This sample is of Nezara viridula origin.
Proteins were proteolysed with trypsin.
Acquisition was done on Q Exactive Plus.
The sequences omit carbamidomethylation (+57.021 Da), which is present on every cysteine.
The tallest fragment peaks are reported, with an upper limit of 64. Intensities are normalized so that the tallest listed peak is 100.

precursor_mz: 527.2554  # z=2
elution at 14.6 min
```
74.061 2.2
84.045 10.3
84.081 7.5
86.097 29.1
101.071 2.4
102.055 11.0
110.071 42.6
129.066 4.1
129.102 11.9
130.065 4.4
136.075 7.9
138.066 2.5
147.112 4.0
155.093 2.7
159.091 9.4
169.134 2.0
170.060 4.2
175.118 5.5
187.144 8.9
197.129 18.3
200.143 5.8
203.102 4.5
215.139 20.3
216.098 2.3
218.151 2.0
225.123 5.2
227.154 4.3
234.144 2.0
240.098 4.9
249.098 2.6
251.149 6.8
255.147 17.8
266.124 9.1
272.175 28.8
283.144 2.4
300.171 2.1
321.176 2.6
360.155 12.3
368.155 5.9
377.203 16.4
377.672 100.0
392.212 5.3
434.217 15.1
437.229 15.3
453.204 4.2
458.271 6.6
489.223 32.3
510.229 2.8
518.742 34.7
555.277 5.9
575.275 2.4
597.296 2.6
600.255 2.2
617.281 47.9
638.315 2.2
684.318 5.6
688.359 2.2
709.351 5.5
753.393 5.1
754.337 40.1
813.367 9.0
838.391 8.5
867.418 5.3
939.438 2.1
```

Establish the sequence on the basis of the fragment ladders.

The precursor sits at m/z 527.2554 with charge 2+, so the neutral mass is 1052.496 Da.

Starting from water plus a proton (19.018), the y series reads from the C-terminus:
y1 175.118: +156.100 = R
y2 272.175: +97.057 = P
y4 489.223: +217.048 = a gap, perhaps C(+57.02) + G
y5 617.281: +128.058 = Q
y6 754.337: +137.056 = H
y7 867.418: +113.081 = L/I
Remainder from the last y ion to MH+: 186.09 = W

The b series goes from the N-terminus, and its starting value is a proton (1.007):
b2 300.171: +299.164 = a gap, perhaps L/I + W
b3 437.229: +137.058 = H

Sequence with mass gaps: WLHQ[217.048]PR. Mass does not tell L from I, so L stands for either.

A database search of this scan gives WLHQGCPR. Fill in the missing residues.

217.048 = GC[+57.0215] (calculated 217.052)
Its calculated mass is 1052.497 Da, and the precursor gives 1052.496.

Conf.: very high, 99%
Peak identities:
84.05: imm Q-NH3
86.10: imm L/I
101.07: imm Q
110.07: imm H
159.09: imm W
175.12: y1+
251.15: internal-LH
255.15: y2-NH3+
266.12: internal-HQ
272.18: y2+
283.14: b4++
300.17: b2+
377.67: y6++
434.22: y7++
437.23: b3+
489.22: y4+
518.74: precursor-NH3++
600.26: y5-NH3+
617.28: y5+
754.34: y6+
867.42: y7+